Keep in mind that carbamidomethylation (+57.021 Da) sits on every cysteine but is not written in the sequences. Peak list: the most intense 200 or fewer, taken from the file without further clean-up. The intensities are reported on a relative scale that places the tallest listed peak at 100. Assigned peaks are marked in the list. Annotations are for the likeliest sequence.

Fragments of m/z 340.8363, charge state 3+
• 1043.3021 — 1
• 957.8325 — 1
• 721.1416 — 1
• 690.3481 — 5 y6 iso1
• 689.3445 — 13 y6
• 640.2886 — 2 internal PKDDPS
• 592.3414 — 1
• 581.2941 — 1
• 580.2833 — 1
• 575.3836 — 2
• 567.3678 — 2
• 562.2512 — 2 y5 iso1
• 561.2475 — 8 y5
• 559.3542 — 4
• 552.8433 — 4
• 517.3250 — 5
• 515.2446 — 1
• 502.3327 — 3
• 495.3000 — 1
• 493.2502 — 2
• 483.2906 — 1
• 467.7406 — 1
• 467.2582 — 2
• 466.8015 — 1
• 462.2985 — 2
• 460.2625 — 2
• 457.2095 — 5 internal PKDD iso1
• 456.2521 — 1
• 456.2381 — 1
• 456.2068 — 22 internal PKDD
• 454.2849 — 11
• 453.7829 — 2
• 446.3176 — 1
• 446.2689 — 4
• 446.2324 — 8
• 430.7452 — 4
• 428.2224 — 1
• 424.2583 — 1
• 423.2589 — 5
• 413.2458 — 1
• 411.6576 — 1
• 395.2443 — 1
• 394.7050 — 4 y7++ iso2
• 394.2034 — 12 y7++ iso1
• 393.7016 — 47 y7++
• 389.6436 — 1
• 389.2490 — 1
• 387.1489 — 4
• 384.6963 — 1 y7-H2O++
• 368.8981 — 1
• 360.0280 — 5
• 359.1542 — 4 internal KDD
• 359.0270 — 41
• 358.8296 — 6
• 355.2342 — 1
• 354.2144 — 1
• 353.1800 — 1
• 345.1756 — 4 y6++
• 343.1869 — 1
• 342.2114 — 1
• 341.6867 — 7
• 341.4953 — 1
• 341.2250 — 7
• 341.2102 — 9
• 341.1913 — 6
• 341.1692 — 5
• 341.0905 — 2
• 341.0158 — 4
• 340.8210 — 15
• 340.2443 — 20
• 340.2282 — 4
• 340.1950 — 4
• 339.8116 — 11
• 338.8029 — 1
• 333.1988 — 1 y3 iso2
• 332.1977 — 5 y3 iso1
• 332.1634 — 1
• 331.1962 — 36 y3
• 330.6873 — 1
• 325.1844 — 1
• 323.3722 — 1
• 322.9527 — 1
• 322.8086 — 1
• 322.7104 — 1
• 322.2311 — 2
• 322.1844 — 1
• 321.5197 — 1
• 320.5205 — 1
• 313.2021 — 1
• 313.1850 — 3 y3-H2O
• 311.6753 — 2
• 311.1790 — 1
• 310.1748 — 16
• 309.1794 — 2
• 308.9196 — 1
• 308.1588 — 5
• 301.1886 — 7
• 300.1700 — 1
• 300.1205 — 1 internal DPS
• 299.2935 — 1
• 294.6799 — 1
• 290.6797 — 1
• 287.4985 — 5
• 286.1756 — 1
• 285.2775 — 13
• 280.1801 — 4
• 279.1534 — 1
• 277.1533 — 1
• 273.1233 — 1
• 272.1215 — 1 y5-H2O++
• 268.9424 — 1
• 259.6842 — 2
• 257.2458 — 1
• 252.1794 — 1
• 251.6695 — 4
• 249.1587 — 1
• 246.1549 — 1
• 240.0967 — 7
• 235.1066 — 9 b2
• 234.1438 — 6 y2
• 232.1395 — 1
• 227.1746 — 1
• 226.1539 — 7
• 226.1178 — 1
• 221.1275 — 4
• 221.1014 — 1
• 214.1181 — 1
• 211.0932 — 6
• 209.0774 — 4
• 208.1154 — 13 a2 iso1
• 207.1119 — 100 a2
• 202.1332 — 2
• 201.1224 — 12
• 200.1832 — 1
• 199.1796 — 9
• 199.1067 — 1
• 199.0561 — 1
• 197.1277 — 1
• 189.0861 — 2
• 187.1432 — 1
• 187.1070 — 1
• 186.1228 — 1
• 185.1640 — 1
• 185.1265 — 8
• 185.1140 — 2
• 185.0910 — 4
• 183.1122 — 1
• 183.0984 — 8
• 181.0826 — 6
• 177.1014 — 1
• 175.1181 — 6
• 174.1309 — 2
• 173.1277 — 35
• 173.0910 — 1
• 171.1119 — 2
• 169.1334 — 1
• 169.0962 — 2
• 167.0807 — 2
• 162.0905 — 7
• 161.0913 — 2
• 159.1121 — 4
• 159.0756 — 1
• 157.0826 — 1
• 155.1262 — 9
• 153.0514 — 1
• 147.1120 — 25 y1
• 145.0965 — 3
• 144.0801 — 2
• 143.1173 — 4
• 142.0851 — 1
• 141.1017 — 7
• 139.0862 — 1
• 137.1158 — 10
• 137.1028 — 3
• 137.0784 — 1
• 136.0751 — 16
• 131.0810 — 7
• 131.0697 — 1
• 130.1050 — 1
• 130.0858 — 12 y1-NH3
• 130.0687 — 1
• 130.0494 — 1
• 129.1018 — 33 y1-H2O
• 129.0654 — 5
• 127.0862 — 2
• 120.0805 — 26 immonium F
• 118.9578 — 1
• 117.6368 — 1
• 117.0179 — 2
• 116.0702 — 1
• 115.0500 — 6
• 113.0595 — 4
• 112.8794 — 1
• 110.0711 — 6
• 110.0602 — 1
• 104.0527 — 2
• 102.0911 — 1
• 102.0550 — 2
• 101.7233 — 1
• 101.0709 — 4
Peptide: SFPKDDPSK, probability 99%
PTMs: none
Elemental formula: C45H69N11O16
Calculated monoisotopic mass: 1019.4924 Da
Precursor error: -5.2 ppm
Cleavages seen: 6 of 8
Taxon: Homo sapiens
Measured neutral mass: 1019.487 Da
Order not fixed by the main ion series: S1-F2

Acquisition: The analysed material came from Homo sapiens. Recorded for this sample: material: cells; strain: 143B.TK- and its rho0 derivative (mixed); method: SILAC labelling, Q Exactive; silac mix: rho0 cells versus parental 143B.TK- cells. The digest was prepared with trypsin. For these spectra the fragmentation method was HCD.